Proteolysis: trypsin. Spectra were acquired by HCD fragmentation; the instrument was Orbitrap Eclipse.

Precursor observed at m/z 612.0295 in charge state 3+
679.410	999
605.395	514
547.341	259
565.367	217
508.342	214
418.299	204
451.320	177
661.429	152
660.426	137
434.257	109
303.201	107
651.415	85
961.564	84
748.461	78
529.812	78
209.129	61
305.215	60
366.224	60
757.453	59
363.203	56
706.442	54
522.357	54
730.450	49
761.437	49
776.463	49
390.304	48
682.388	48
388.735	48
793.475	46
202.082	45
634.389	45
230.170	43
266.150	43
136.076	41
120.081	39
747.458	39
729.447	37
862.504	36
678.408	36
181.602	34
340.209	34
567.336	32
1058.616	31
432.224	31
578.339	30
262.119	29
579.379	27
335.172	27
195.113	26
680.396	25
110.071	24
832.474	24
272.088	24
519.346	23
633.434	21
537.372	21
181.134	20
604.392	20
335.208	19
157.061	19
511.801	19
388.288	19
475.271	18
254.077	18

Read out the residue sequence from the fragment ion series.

The neutral mass of the precursor (m/z 612.0295, 3+) is 1833.067 Da.

Take water plus a proton (19.018) as the start and read the y series from the C-terminus:
y1 451.320: +432.302 = K(+304.21)
y2 508.342: +57.022 = G
y3 605.395: +97.053 = P
y4 706.442: +101.047 = T
y5 793.475: +87.033 = S
y7 961.564: +168.089 = a mass that would fit A + P
y8 1058.616: +97.052 = P
Gap from the last y ion to MH+: 775.46 = a gap, not read here

From the N-terminus, the b series, with one proton (1.007) as its origin:
b1 418.299: +417.292 = L/I with the terminal +304.21
b2 565.367: +147.068 = F
b3 679.410: +114.043 = N
b4 776.463: +97.053 = P

Partial sequence: [TMTpro]-LFNPP<gap 168.089>STPGK[TMTpro]. Each L may be isoleucine.

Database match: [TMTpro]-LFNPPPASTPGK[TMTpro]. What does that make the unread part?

PA weighs 168.090, for the gap of 168.089.
Whole peptide: calculated 1833.065 Da, measured 1833.067.

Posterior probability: 99%
Peaks accounted for: 451.32 [y1], 508.34 [y2], 605.40 [y3], 303.20 [y3 2+], 706.44 [y4], 793.48 [y5], 961.56 [y7], 1058.62 [y8], 529.81 [y8 2+], 578.34 [y9 2+], 418.30 [b1], 565.37 [b2], 679.41 [b3], 776.46 [b4], 390.30 [a1], 537.37 [a2], 651.42 [a3], 195.11 [int. PP], 262.12 [int. FN], 266.15 [int. PPA], 363.20 [int. PPPA], 120.08 [imm. F], 305.22 [intact tag]